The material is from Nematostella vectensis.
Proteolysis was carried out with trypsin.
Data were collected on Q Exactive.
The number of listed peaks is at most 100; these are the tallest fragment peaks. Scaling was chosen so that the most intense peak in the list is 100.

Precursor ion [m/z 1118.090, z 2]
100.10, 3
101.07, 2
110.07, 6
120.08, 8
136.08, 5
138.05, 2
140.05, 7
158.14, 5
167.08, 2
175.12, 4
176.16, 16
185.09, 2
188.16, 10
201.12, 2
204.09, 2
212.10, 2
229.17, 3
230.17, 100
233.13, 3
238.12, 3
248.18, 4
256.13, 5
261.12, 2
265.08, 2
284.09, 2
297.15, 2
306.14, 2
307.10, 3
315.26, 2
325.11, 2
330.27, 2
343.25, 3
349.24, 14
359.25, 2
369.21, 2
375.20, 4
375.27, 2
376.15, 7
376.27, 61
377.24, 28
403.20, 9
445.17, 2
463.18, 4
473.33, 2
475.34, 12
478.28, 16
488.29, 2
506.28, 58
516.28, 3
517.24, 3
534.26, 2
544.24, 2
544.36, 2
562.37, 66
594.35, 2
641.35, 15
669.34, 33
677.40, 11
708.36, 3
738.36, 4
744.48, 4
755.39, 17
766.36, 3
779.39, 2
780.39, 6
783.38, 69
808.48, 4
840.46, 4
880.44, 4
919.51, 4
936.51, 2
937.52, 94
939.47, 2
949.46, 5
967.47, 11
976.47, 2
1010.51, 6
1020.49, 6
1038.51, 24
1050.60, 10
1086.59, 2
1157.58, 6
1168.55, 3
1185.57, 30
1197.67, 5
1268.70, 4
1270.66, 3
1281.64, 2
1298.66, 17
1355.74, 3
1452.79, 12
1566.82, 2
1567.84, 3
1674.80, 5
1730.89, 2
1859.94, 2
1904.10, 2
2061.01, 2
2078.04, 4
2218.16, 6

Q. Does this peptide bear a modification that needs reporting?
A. Yes. To report: a TMT 6/10/11-plex tag on the N-terminus and a TMT 6/10/11-plex tag on K15.

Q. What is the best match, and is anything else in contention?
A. (tmt)-FEYNPSAFIPYDSVK(tmt)
Confidence: 0.99

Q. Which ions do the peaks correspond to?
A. 120.08: imm. F | 136.08: imm. Y | 167.08: PS-H2O internal | 185.09: PS internal | 212.10: NP internal | 230.17: tag ion | 233.13: PY-CO internal | 238.12: PSA-H2O internal | 256.13: PSA internal | 261.12: PY internal | 306.14: SAF internal | 349.24: a1 | 359.25: y1-NH3 | 376.15: PYD internal | 376.27: y1 | 377.24: b1 | 403.20: PSAF internal | 463.18: PYDS internal | 475.34: y2 | 478.28: a2 | 506.28: b2 | 516.28: PSAFI internal | 544.36: y3-H2O | 562.37: y3 | 641.35: a3 | 669.34: b3 | 677.40: y4 | 755.39: a4 | 766.36: b4-NH3 | 783.38: b4 | 840.46: y5 | 880.44: b5 | 919.51: y6-H2O | 937.52: y6 | 939.47: a6 | 949.46: b6-H2O | 967.47: b6 | 1010.51: a7 | 1020.49: b7-H2O | 1038.51: b7 | 1050.60: y7 | 1157.58: a8 | 1168.55: b8-NH3 | 1185.57: b8 | 1197.67: y8 | 1268.70: y9 | 1270.66: a9 | 1281.64: b9-NH3 | 1298.66: b9 | 1355.74: y10 | 1452.79: y11 | 1566.82: y12